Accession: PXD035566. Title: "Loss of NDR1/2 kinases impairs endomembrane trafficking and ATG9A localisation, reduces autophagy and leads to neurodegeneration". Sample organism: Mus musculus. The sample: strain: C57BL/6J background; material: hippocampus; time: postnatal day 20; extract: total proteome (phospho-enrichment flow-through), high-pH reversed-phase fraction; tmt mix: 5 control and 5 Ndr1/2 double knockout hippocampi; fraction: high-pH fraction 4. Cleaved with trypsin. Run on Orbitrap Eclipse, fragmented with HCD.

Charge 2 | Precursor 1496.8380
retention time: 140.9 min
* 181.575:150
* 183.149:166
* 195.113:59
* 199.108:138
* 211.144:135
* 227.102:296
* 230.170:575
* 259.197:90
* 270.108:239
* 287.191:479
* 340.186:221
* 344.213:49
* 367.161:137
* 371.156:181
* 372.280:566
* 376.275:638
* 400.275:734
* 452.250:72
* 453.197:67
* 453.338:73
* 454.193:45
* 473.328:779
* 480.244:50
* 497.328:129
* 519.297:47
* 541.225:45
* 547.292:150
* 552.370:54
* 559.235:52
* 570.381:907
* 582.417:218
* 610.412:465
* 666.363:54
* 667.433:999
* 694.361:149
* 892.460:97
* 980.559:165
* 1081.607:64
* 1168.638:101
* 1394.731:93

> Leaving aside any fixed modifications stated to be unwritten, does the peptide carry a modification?
Yes, list a TMT 6/10/11-plex tag on the N-terminus and a TMT 6/10/11-plex tag on K25.

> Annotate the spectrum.
376.275 is y1, 473.328 is y2, 570.381 is y3, 667.433 is y4, 287.191 is b1, 400.275 is b2, 497.328 is b3, 610.412 is b4, 980.559 is b8, 1081.607 is b9, 1168.638 is b10, 1394.731 is b12, 552.370 is y3-18, 259.197 is a1, 372.280 is a2, 582.417 is a4, 183.149 is internal IP-28, 195.113 is internal PP, 199.108 is internal PT, 211.144 is internal IP, 227.102 is internal PE, 270.108 is internal PGD, 340.186 is internal PEL, 367.161 is internal PGDP, 371.156 is internal PTGD, 453.197 is internal PEPE, 480.244 is internal PGDPL, 559.235 is internal PTGDTS, 230.170 is cleaved tag

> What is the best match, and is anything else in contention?
[TMT6plex]-GIPLPTGDTSPEPELLPGDPLPPPK[TMT6plex]
Match confidence: 99%
Also possible: none found

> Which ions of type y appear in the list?
y1, y2, y3 and y4.

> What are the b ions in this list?
b1, b2, b3, b4, b8, b9, b10 and b12.